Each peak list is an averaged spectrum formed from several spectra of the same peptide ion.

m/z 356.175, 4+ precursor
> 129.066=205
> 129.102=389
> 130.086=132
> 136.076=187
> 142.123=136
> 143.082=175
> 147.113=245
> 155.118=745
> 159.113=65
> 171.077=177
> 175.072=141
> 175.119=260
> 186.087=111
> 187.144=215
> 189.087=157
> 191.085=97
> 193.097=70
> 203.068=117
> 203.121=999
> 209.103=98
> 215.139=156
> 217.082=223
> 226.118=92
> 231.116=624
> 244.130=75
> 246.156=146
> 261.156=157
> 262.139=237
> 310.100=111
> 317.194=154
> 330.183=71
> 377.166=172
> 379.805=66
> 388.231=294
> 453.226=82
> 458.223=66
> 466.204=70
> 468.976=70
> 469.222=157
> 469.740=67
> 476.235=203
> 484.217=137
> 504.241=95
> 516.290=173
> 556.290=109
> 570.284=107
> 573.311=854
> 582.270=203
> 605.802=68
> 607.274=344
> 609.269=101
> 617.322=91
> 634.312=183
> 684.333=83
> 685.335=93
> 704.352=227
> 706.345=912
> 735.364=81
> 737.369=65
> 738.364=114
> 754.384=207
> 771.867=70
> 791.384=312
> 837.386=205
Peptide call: AGGGSATLSM[+15.9949]GQAAAR [very strong, 99%]
Modifications: oxidation on M10
Calculated monoisotopic mass: 1420.6729 Da
Intensity explained: 19%
Backbone bonds with an ion: 8 of 15
Organism: Escherichia coli
Annotation: 175.119 (y1), 246.156 (y2), 317.194 (y3), 388.231 (y4), 516.290 (y5), 573.311 (y6), 129.066 (b2), 186.087 (b3), 484.217 (b7-18), 684.333 (b9-18)

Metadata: Sample: Escherichia coli. Fragmented using HCD.